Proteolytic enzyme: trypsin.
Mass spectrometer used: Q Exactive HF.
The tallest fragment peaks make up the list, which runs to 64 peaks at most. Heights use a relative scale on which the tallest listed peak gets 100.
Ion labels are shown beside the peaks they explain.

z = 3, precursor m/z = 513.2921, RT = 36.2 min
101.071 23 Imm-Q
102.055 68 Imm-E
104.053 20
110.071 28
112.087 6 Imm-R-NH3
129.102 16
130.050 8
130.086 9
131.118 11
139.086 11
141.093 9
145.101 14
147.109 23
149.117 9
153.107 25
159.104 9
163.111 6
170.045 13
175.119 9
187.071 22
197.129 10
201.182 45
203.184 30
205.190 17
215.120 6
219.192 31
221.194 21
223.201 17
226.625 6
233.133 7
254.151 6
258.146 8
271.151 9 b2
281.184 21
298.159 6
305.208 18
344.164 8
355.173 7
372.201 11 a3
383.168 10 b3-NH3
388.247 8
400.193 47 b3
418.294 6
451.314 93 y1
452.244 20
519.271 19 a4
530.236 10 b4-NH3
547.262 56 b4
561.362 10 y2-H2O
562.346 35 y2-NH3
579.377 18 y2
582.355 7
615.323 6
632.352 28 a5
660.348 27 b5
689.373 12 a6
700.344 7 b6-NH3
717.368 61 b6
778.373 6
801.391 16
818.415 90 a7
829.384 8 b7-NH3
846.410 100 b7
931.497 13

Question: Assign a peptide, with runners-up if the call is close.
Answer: RNEFLGELQK[iTRAQ8plex], almost certain, 99%

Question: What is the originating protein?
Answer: Septin 11 (SEPTIN11, A0A8C2QRR2), residues 406 to 415 (other genes whose proteins hold it: 1).

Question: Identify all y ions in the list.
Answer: y1 and y2.